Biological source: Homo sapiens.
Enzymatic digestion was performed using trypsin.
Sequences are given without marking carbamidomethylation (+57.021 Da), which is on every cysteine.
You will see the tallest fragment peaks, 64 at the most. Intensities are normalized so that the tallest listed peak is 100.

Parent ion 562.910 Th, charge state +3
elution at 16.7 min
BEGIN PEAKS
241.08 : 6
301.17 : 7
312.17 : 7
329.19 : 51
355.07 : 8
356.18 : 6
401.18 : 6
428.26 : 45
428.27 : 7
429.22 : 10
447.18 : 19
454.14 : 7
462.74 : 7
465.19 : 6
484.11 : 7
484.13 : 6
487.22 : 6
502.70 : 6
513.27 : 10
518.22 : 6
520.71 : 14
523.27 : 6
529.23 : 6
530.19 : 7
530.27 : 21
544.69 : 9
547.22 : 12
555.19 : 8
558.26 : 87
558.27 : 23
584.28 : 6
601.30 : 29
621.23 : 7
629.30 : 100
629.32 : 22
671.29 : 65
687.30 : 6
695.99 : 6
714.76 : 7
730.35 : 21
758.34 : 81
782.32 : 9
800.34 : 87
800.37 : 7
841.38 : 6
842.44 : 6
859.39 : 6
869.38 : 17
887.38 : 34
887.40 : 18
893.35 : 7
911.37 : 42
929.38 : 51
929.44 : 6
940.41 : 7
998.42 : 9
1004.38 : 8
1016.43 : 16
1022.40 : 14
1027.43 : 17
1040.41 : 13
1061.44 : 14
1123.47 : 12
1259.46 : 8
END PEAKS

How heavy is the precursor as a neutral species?
1685.708 Da, i.e. (m/z − 1.00728) × 3.

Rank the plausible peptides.
GRGTGEAEEEY[Phospho]VGPR
Confidence in the match: 0.99

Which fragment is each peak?
mz,ion
329.19,y3
428.26,y4
671.29,y5
800.34,y6
929.38,y7
465.19,y7(2+)
429.22,b5
558.26,b6
629.30,b7
758.34,b8
887.38,b9
1016.43,b10
1259.46,b11
312.17,y3-NH3
782.32,y6-H2O
911.37,y7-H2O
1040.41,y8-H2O
520.71,y8-H2O(2+)
869.38,b9-H2O
998.42,b10-H2O
621.23,b11-H2O(2+)
601.30,a7
730.35,a8
859.39,a9

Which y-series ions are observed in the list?
y3, y4, y5, y6 and y7.